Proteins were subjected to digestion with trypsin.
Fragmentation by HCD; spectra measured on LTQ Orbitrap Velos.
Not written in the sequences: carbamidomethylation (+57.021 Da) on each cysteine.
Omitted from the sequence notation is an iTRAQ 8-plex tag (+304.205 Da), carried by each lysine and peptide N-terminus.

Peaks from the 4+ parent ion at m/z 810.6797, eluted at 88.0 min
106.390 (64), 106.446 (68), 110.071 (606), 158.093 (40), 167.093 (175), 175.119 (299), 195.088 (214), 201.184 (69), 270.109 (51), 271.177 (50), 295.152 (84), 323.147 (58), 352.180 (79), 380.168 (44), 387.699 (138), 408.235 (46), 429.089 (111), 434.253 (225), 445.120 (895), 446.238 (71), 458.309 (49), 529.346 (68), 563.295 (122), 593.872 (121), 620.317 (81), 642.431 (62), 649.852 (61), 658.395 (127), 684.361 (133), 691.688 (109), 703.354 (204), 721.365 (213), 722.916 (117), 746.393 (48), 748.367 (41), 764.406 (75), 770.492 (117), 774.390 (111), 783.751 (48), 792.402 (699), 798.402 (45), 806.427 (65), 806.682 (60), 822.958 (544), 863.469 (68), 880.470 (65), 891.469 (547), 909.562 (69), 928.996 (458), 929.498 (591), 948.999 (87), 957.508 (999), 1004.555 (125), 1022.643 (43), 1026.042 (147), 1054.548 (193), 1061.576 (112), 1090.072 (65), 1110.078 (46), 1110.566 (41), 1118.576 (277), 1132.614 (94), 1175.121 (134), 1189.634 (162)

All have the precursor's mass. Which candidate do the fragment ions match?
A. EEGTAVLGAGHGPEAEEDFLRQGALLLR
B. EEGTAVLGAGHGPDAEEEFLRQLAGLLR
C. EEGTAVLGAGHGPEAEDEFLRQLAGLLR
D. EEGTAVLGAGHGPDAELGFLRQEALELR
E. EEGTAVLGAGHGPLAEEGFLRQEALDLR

B fits best.

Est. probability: 99%
Fragment annotation:
957.51	y17++
792.40	b5
110.07	immonium H
929.50	y16++ M+1
891.47	b6
822.96	y14++
929.00	y16++
175.12	y1
1118.58	y21++
434.25	b1
195.09	internal GH
721.37	b4
1054.55	y19++
167.09	internal GH-CO
1189.63	b10
1026.04	y18++
1175.12	y22++
684.36	y18+++
658.40	y11++
1004.56	b7
563.30	b2
593.87	y10++
770.49	y7
722.92	y12++
1061.58	b8
774.39	b5-H2O
1132.61	b9
949.00	y17-NH3++
620.32	b3
764.41	a5
909.56	y8-NH3
529.35	y5
863.47	a6
806.43	precursor-NH3++++
1090.07	y20++
880.47	y15++
642.43	y6
806.68	precursor-NH3++++ M+1
323.15	internal GAGH
270.11	internal GPD
271.18	y2-NH3
458.31	y4
783.75	y22+++
798.40	b14++
1022.64	y9-NH3
158.09	y1-NH3